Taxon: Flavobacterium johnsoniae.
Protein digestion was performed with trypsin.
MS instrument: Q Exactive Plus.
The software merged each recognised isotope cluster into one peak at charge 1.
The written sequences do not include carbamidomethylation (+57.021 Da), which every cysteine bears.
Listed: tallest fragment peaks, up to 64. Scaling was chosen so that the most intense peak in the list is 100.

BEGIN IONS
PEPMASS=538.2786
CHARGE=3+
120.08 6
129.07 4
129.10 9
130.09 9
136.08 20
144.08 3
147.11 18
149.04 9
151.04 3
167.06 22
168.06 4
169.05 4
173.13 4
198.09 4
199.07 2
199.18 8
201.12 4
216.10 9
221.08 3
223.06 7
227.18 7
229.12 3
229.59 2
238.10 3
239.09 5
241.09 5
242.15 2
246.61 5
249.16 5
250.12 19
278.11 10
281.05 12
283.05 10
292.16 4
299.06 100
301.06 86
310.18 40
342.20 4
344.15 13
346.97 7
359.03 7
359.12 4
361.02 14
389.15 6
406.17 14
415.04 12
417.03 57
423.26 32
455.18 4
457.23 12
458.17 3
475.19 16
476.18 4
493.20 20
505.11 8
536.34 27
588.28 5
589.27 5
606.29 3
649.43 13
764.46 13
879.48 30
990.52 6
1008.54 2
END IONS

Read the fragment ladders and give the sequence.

For the precursor at m/z 538.2786 in charge state 3+, the neutral mass is 1611.814 Da.

With water plus a proton (19.018) as the starting point, the y ladder from the C-terminus reads:
y1 147.11: +128.09 = K
y2 310.18: +163.07 = Y
y3 423.26: +113.08 = L/I
y4 536.34: +113.08 = L/I
y5 649.43: +113.09 = L/I
y6 764.46: +115.03 = D
y7 879.48: +115.02 = D
From the last y ion to the intact peptide (MH+): 733.34 = residues not identified by this step

The b ions, taken from the N-terminus, build up from a proton (1.007):
b2 278.11: +277.10 = maybe N + Y; order not shown
b3 406.17: +128.06 = Q
b4 493.20: +87.03 = S
b5 606.29: +113.09 = L/I

Joining the ladders at b 606.29 and y 879.48: 128.06 = Q

The steps fix {277.10}QSLQDDLLLYK, where a mass stands for residues that they leave open. L is written for L/I.

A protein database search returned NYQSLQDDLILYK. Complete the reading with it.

NY weighs 277.106, for the gap of 277.10.
Total: 1611.814 Da calculated, 1611.814 Da from the precursor.

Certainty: very high, 99%
Assignments: y1-H2O = 129.10; y1-NH3 = 130.09; immonium Y = 136.08; y1 = 147.11; a2 = 250.12; b2 = 278.11; y2-H2O = 292.16; y2 = 310.18; internal DLI = 342.20; internal DDL = 344.15; internal QDD = 359.12; b3-NH3 = 389.15; b3 = 406.17; y3 = 423.26; internal DDLI = 457.23; b4-H2O = 475.19; b4-NH3 = 476.18; b4 = 493.20; y4 = 536.34; b5-H2O = 588.28; b5-NH3 = 589.27; b5 = 606.29; y5 = 649.43; y6 = 764.46; y7 = 879.48; y8-NH3 = 990.52